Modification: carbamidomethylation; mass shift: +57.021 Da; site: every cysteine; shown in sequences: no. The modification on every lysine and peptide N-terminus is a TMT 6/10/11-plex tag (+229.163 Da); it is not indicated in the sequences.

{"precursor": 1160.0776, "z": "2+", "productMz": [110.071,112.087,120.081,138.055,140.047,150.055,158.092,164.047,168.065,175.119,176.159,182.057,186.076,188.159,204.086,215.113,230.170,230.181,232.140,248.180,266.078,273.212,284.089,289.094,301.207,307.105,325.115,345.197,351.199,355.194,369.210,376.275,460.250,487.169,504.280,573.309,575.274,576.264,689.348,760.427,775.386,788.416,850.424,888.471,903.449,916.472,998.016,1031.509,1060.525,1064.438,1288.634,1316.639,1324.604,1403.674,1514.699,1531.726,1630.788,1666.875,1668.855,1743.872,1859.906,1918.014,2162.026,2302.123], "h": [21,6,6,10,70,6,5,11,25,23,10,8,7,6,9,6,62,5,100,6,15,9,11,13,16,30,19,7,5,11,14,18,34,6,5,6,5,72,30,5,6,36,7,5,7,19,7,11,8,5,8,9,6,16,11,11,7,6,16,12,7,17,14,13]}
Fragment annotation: immonium R-NH3 at 112.087 | y(1)-NH3+ at 158.092 | y(1)+ at 175.119 | y(2)-NH3+ at 215.113 | intact tag at 230.170 | y(2)+ at 232.140 | a(1)+ at 273.212 | b(1)+ at 301.207 | y(4)+ at 460.250 | y(5)+ at 575.274 | b(3)+ at 576.264 | b(4)+ at 689.348 | y(7)+ at 775.386 | b(5)+ at 788.416 | y(9)+ at 903.449 | b(6)+ at 916.472 | y(10)+ at 1031.509 | b(8)+ at 1060.525 | b(10)+ at 1288.634 | y(13)+ at 1316.639 | y(14)+ at 1403.674 | y(15)-NH3+ at 1514.699 | y(15)+ at 1531.726 | y(16)+ at 1630.788 | y(17)+ at 1743.872 | b(16)+ at 1859.906
Proposed peptide: ACDLVQSGVEQGASLDLDGR
Estimated probability: 99%
Molecular formula: C92[13C]4H160N27[15N]O36S | Theoretical neutral mass: 2318.1375 Da | Precursor mass error: +1.3 ppm | Intensity explained: 54% | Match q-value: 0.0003 | Protein: methylmalonate-semialdehyde dehydrogenase (CoA acylating) (NEMVEDRAFT_v1g177644, A7RGP1)

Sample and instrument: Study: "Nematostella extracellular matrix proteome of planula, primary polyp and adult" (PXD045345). Organism of origin: Nematostella vectensis. Conditions of this sample: material: decellularized mesoglea (extracellular matrix). Enzyme used for proteolysis: trypsin. Instrument of acquisition: Q Exactive.